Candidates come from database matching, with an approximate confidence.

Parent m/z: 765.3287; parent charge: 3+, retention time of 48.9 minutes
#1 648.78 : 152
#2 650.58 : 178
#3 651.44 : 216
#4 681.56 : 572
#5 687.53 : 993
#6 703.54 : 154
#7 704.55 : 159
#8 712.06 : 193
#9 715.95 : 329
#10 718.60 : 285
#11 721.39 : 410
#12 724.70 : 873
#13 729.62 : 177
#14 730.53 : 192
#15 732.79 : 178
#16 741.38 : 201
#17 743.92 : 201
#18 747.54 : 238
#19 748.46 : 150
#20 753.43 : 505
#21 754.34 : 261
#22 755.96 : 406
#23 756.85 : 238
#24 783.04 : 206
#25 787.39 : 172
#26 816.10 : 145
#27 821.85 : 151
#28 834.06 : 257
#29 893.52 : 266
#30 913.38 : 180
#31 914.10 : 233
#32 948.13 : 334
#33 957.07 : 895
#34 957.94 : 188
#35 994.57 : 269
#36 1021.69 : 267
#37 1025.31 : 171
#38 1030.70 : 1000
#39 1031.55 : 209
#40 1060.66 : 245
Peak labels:
| m/z | ion |
|---|---|
| 721.39 | y7 |
| 893.52 | y9 |
| 994.57 | y10 |
| 783.04 | y15(2+) |
| 913.38 | y17(2+) |
| 957.07 | y18(2+) |
| 1030.70 | y19(2+) |
| 687.53 | y19(3+) |
| 787.39 | b14(2+) |
| 816.10 | b15(2+) |
| 1060.66 | b20(2+) |
| 1025.31 | b19(2+) or b9 |
Sequence: AYFSC[+57.0215]TSAHTC[+71.0371]TGDGTAM[+15.9949]VAR (70%)
Neutral mass: 2292.964 Da

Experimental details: The sample originates from Magallana gigas. Recorded for this sample: material: gill mitochondria; extract: phosphoprotein-enriched mitochondrial proteins. The peptides result from digestion with trypsin. The fragmentation method was CID. Fragment masses are of low resolution, good to about 0.5 m/z.